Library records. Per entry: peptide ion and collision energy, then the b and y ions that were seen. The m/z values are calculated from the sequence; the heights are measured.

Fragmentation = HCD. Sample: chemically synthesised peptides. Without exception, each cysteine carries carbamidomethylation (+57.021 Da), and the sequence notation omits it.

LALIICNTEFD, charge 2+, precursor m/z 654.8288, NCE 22
134.04	57	y1
185.13	173	b2
281.11	999	y2
298.21	373	b3
411.30	565	b4
511.20	129	y4
785.28	294	y6
798.45	151	b7
898.36	171	y7
1028.54	630	b9

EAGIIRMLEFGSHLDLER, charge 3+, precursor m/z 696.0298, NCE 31
175.12	567	y1
201.09	94	b2
258.11	149	b3
304.16	52	y2
371.19	87	b4
391.71	752	y6(2+)
417.25	328	y3
435.23	306	y7(2+)
463.74	200	y8(2+)
532.27	722	y4
537.27	824	y9(2+)
609.32	74	b11(2+)
645.36	999	y5
721.37	273	b13(2+)
782.42	356	y6
801.91	110	y13(2+)
835.42	252	b15(2+)
858.45	340	y14(2+)
869.45	168	y7
914.99	120	y15(2+)
926.47	408	y8
943.50	788	y16(2+)
956.49	186	b17(2+)
979.02	163	y17(2+)
1013.54	512	b9
1073.54	130	y9
1160.61	84	b10
1202.58	119	y10
1217.63	147	b11
1304.67	404	b12

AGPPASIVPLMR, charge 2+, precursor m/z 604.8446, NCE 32
175.12	28	y1
226.12	58	b3
306.16	6	y2
323.17	32	b4
394.21	43	b5
481.24	14	b6
492.29	152	y9(2+)
516.30	178	y4
540.82	999	y10(2+)
569.33	6	y11(2+)
594.32	10	b7
615.36	112	y5
693.39	8	b8
728.45	81	y6
815.48	192	y7
886.52	153	y8
983.57	532	y9
1080.62	7	y10

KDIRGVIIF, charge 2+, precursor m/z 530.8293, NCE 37
166.09	436	y1
244.13	25	b2
257.16	9	b4(2+)
279.17	191	y2
285.67	8	b5(2+)
335.21	165	b6(2+)
357.21	10	b3
391.75	302	b7(2+)
392.25	97	y3
448.29	36	b8(2+)
513.31	75	b4
570.34	41	b5
669.40	510	b6
704.45	17	y6
782.49	999	b7
817.53	91	y7
895.57	154	b8
932.56	143	y8

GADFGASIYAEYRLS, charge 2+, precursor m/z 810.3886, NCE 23
129.07	29	b2
219.13	92	y2
244.09	226	b3
375.24	177	y3
391.16	147	b4
448.18	124	b5
519.22	317	b6
538.30	249	y4
606.25	185	b7
667.34	272	y5
688.85	110	y12(2+)
701.33	449	b13(2+)
719.34	195	b8
738.38	439	y6
746.36	61	y13(2+)
757.87	173	b14(2+)
882.40	128	b9
901.44	999	y7
953.44	52	b10
1014.53	290	y8
1082.48	62	b11
1101.56	565	y9
1172.59	171	y10
1229.62	371	y11
1245.54	42	b12
1376.68	67	y12